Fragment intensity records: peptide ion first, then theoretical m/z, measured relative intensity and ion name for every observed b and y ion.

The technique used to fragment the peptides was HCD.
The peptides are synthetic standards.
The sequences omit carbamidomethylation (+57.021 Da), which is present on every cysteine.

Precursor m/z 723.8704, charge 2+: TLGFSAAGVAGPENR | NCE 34
[
175.119 0.71 [y1]
215.139 0.69 [b2]
272.160 0.58 [b3]
289.162 0.25 [y2]
515.257 0.25 [y4]
572.279 0.66 [y5]
643.316 0.86 [y6]
705.357 0.10 [b8]
742.384 0.27 [y7]
799.406 1.00 [y8]
870.443 0.72 [y9]
941.480 0.56 [y10]
1028.512 0.83 [y11]
1232.602 0.45 [y13]
]

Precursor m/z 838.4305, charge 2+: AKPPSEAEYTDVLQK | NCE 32
[
147.113 0.06 [y1]
200.139 0.02 [b2]
275.171 0.05 [y2]
388.255 0.03 [y3]
487.324 0.05 [y4]
690.338 0.08 [y12++]
703.398 0.02 [y6]
738.864 1.00 [y13++]
802.912 0.02 [y14++]
866.462 0.02 [y7]
1066.542 0.02 [y9]
1195.584 0.01 [y10]
1282.616 0.02 [y11]
1288.606 0.01 [b12]
1379.669 0.04 [y12]
1476.722 0.04 [y13]
]

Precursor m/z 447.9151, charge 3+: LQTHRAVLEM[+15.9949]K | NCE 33
[
147.113 0.17 [y1]
242.150 0.30 [b2]
294.148 0.24 [y2]
318.682 0.03 [b5++]
354.201 0.09 [b6++]
403.735 0.09 [b7++]
423.191 0.04 [y3]
431.744 0.06 [y7++]
460.277 0.06 [b8++]
500.274 0.14 [y8++]
524.799 0.08 [b9++]
536.275 0.12 [y4]
550.798 1.00 [y9++]
614.827 0.40 [y10++]
706.380 0.04 [y6]
707.395 0.04 [b6]
806.463 0.06 [b7]
]

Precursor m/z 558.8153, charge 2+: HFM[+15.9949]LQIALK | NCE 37
[
147.113 0.93 [y1]
260.197 0.53 [y2]
273.131 0.07 [b4++]
285.135 0.80 [b2]
331.234 0.36 [y3]
337.160 0.52 [b5++]
393.702 0.08 [b6++]
432.170 0.26 [b3]
444.318 0.21 [y4]
545.254 0.37 [b4]
572.377 0.07 [y5]
673.313 1.00 [b5]
685.461 0.13 [y6]
786.397 0.46 [b6]
832.496 0.11 [y7]
857.434 0.34 [b7]
979.565 0.13 [y8]
]

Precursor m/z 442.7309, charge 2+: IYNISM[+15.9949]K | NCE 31
[
147.113 0.16 [y1]
277.155 0.30 [b2]
294.148 0.26 [y2]
381.180 0.80 [y3]
386.189 0.02 [y6++]
391.198 0.17 [b3]
494.264 0.30 [y4]
608.307 1.00 [y5]
771.371 0.73 [y6]
]